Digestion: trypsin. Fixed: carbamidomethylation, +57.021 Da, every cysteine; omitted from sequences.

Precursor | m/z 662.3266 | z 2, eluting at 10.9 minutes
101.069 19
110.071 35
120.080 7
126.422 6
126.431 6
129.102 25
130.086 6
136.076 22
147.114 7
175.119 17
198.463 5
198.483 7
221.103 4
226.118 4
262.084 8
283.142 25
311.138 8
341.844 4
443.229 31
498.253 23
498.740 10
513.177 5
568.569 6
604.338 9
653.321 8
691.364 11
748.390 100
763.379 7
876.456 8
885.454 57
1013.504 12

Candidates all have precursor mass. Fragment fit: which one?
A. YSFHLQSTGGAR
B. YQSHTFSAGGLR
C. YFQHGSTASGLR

Result: C, YFQHGSTASGLR. Count the b and y ions that match: 1 for A, 1 for B and 8 for C.

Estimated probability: 99%
What each peak is:
748.390: y8
885.454: y9
110.071: immonium H
443.229: y9++
283.142: a2
498.253: y10-H2O++
136.076: immonium Y
101.069: immonium Q
175.119: y1
1013.504: y10
691.364: y7
498.740: y10-NH3++
604.338: y6
653.321: prec-H2O++
311.138: b2
120.080: immonium F